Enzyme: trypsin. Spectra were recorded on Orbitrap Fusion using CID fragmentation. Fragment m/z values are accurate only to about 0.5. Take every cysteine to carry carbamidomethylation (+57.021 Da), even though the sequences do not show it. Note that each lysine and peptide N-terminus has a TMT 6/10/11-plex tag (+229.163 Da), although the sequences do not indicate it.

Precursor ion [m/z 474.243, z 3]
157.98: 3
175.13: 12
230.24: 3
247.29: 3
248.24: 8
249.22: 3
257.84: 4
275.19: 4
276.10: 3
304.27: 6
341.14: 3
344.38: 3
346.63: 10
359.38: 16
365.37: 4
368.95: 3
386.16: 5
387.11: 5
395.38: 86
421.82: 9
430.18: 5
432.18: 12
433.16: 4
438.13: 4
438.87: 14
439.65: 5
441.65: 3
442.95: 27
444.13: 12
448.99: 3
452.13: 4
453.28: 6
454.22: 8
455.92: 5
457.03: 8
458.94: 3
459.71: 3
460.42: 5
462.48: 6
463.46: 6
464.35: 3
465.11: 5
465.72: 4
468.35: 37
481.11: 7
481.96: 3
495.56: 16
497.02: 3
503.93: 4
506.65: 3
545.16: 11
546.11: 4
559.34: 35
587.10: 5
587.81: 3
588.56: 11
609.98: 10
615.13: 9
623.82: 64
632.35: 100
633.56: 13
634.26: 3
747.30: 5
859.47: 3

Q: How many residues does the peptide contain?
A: It has 9 residues.

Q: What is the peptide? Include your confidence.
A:
1. RQCDSLQER [99%]

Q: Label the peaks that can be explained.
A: 632.35 -> y5; 395.38 -> b4 2+; 623.82 -> b8 2+; 468.35 -> prec-H2O 3+; 559.34 -> b7 2+; 495.56 -> b6 2+; 438.87 -> b5 2+; 175.13 -> y1; 432.18 -> y3; 545.16 -> y4; 454.22 -> y7 2+; 304.27 -> y2; 747.30 -> y6; 433.16 -> y3 M+1; 546.11 -> y4 M+1